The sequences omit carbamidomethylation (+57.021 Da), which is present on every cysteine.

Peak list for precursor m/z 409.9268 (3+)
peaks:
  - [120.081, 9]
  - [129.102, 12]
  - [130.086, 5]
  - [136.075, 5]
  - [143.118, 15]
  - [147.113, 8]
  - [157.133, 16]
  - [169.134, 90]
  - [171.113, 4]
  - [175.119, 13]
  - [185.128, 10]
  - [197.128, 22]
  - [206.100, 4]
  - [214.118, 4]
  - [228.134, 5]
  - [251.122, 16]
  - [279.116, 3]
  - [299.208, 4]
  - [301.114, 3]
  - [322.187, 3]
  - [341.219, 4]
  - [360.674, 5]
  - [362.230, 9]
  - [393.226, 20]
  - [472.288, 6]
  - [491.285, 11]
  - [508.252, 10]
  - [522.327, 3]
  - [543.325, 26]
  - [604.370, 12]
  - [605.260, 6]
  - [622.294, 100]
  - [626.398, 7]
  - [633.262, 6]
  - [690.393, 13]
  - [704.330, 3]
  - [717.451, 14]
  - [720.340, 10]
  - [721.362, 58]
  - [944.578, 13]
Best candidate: LAVGGILISKEK (secure, 99%)
PTMs: none; Chemical formula: C56H102N14O16; Explained intensity: 18%; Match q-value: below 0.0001; Organism: Dicentrarchus labrax; Measured neutral mass: 1226.759 Da; Residues the ladder does not order: L1-A2, G5-I6, S9-E11
Peak labels:
147.113  y1
491.285  y4
604.370  y5
717.451  y6
944.578  y9
522.327  y10²⁺
185.128  b2
341.219  b4
129.102  y1-H2O
130.086  y1-NH3
157.133  a2

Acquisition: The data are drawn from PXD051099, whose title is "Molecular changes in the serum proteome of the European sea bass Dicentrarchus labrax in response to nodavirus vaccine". In terms of species, the sample is from Dicentrarchus labrax. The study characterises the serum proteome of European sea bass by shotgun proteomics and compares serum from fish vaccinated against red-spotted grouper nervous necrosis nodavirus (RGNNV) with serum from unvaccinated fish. Conditions of this sample: material: blood serum. Proteins were subjected to digestion with trypsin. The peptides were measured on Orbitrap Exploris 480.